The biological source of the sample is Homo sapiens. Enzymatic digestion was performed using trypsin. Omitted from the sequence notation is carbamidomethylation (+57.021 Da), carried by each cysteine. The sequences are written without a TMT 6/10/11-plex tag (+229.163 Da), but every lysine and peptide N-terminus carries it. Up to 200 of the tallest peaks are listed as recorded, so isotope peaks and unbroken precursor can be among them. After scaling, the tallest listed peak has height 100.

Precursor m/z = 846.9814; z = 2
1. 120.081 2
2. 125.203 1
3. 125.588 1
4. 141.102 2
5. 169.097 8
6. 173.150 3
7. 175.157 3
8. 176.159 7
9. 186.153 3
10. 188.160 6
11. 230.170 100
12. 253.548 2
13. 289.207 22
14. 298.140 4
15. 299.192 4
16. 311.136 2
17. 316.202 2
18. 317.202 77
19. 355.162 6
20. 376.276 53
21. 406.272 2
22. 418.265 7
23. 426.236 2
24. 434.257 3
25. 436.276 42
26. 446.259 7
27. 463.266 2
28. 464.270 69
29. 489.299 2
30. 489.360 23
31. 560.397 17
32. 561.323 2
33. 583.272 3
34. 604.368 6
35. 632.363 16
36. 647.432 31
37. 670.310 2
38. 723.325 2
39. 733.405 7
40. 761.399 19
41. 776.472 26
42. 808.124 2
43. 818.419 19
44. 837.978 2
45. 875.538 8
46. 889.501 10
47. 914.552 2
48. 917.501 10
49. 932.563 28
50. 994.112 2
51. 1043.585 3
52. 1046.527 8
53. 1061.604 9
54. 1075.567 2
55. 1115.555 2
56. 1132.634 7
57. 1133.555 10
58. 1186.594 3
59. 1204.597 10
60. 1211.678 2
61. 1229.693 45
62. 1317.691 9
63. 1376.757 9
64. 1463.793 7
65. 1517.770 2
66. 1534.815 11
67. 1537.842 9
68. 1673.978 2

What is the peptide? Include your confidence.
SFPAEGVESALK - 99%

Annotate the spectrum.
imm. F	120.081
int. PA-CO	141.102
int. PA	169.097
tag ion	230.170
a1+	289.207
int. PAE	298.140
b1+	317.202
int. PAEG	355.162
y1+	376.276
a2+	436.276
b2-H2O+	446.259
b2+	464.270
y2+	489.360
y3+	560.397
b3+	561.323
int. PAEGVE	583.272
a4+	604.368
b4+	632.363
y4+	647.432
a5+	733.405
b5+	761.399
y5+	776.472
b6+	818.419
precursor-H2O++	837.978
y6+	875.538
a7+	889.501
y7-H2O+	914.552
b7+	917.501
y7+	932.563
y8-H2O+	1043.585
b8+	1046.527
y8+	1061.604
b9-H2O+	1115.555
y9+	1132.634
b9+	1133.555
b10-H2O+	1186.594
b10+	1204.597
y10-H2O+	1211.678
y10+	1229.693
b11+	1317.691
y11+	1376.757

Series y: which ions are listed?
y1, y2, y3, y4, y5, y6, y7, y8, y9, y10 and y11.

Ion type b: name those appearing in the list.
b1, b2, b3, b4, b5, b6, b7, b8, b9, b10 and b11.

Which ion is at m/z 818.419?
m/z 818.419 is due to b6+, that is, the first 6 residues (SFPAEG), charge 1+.

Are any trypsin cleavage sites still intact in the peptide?
Count: 0.